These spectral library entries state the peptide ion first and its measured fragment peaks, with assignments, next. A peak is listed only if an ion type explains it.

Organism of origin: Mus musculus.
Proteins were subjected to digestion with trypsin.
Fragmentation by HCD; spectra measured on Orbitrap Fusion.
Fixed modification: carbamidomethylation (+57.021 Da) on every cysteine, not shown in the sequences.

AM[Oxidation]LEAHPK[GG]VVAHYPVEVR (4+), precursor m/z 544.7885
#1 {110.071, 18} (imm. H)
#2 {136.076, 17} (imm. Y)
#3 {155.081, 6} (b2-CH4SO)
#4 {175.119, 5} (y1)
#5 {181.108, 4} (int AH-CO)
#6 {209.103, 5} (int AH)
#7 {215.139, 2} (int LE-CO)
#8 {219.080, 13} (b2)
#9 {243.133, 3} (int LE)
#10 {274.187, 15} (y2)
#11 {300.179, 15} (y5++)
#12 {326.169, 3} (int PVE)
#13 {338.146, 3} (int EAH)
#14 {381.711, 5} (y6++)
#15 {403.230, 5} (y3)
#16 {450.241, 3} (y7++)
#17 {451.232, 7} (int LEAH)
#18 {502.299, 7} (y4)
#19 {503.288, 4} (y12+++)
#20 {528.791, 4} (precursor-CH4SO++++)
#21 {529.040, 3} (precursor-CH4SO++++ M+1)
#22 {548.968, 3} (y13+++)
#23 {572.652, 3} (y14+++)
#24 {576.317, 2} (y10-NH3++)
#25 {582.327, 3} (y5-NH3)
#26 {584.833, 10} (y10++)
#27 {599.350, 100} (y5)
#28 {605.306, 4} (b6-CH4SO)
#29 {609.372, 6} (int PK[GG]VVA)
#30 {615.663, 5} (y15+++)
#31 {653.358, 14} (y16+++)
#32 {707.868, 3} (b12++)
#33 {746.432, 10} (int PK[GG]VVAH)
#34 {754.423, 32} (y12++)
#35 {762.415, 21} (y6)
#36 {858.470, 3} (y14++)
#37 {882.446, 2} (y7-NH3)
#38 {899.474, 7} (y7)
#39 {970.512, 4} (y8)
#40 {1069.575, 3} (y9)
#41 {1168.655, 3} (y10)
Estimated probability: 99%

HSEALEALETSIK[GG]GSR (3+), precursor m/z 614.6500
#1 {102.055, 12} (imm. E)
#2 {110.071, 12} (imm. H)
#3 {157.133, 3} (int AL-CO)
#4 {175.118, 8} (y1)
#5 {185.128, 3} (int AL)
#6 {225.098, 8} (b2)
#7 {243.133, 8} (int LE)
#8 {262.151, 3} (y2)
#9 {314.172, 3} (int EAL)
#10 {319.172, 30} (y3)
#11 {334.155, 7} (b6++)
#12 {337.701, 6} (y5++)
#13 {354.140, 5} (b3)
#14 {369.674, 14} (b7++)
#15 {381.216, 4} (y6++)
#16 {425.177, 14} (b4)
#17 {431.740, 4} (y7++)
#18 {490.740, 3} (b9++)
#19 {510.269, 4} (a5)
#20 {520.249, 4} (b5-H2O)
#21 {538.260, 27} (b5)
#22 {561.310, 47} (y4)
#23 {649.293, 6} (b6-H2O)
#24 {667.305, 60} (b6)
#25 {674.395, 30} (y5)
#26 {710.350, 8} (a7)
#27 {720.331, 13} (b7-H2O)
#28 {738.342, 100} (b7)
#29 {761.426, 56} (y6)
#30 {823.426, 6} (a8)
#31 {844.460, 5} (y7-H2O)
#32 {851.427, 33} (b8)
#33 {862.474, 78} (y7)
#34 {973.506, 17} (y8-H2O)
#35 {980.470, 14} (b9)
#36 {991.517, 62} (y8)
#37 {1086.589, 4} (y9-H2O)
#38 {1104.593, 10} (y9)
#39 {1150.540, 5} (b11-H2O)
#40 {1175.627, 6} (y10)
Estimated probability: 99%